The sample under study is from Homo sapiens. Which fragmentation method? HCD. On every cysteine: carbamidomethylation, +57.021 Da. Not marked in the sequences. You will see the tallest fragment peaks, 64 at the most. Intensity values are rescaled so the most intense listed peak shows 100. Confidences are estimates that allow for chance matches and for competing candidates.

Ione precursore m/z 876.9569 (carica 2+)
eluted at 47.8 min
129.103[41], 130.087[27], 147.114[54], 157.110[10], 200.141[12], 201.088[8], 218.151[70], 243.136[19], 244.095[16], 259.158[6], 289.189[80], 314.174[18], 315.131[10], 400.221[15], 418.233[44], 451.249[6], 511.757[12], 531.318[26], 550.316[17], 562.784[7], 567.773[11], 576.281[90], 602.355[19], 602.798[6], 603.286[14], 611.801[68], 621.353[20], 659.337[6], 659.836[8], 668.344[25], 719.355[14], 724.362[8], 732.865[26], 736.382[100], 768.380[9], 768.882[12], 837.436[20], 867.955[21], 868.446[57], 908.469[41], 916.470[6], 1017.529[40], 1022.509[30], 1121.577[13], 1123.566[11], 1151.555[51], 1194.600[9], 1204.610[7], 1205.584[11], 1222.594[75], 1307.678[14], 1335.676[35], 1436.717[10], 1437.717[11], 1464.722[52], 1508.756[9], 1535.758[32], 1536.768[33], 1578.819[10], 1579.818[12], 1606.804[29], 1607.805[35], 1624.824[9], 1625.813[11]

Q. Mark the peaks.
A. y1 at 147.114 | y2 at 218.151 | y3 at 289.189 | y4 at 418.233 | y5 at 531.318 | y6 at 602.355 | y10 at 1017.529 | b3 at 451.249 | b4 at 550.316 | b5 at 621.353 | b6 at 736.382 | b7 at 837.436 | b8 at 908.469 | b9 at 1022.509 | b9^2 at 511.757 | b10 at 1151.555 | b10^2 at 576.281 | b11 at 1222.594 | b11^2 at 611.801 | b12 at 1335.676 | b12^2 at 668.344 | b13 at 1464.722 | b13^2 at 732.865 | b14 at 1535.758 | b14^2 at 768.380 | b15 at 1606.804 | y1-18 at 129.103 | y1-17 at 130.087 | y2-18 at 200.141 | y4-18 at 400.221 | b6-17 at 719.355 | b10-17^2 at 567.773 | b11-18^2 at 602.798 | b11-17^2 at 603.286 | b12-18^2 at 659.337 | b12-17^2 at 659.836 | a10 at 1123.566 | a11 at 1194.600 | a12 at 1307.678 | precursor-18^2 at 867.955 | precursor-17^2 at 868.446 | int EA at 201.088 | int LE at 243.136 | int NE at 244.095 | int EAL at 314.174 | int ANE at 315.131 | b14^2 isotope at 768.882 | b14 isotope at 1536.768 | b15 isotope at 1607.805

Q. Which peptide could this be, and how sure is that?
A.
#1 RFFVADTANEALEAAK (99%)

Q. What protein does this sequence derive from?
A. Succinate--CoA ligase [GDP-forming] subunit beta, mitochondrial (SUCLG2, Q96I99), residues 58 to 73.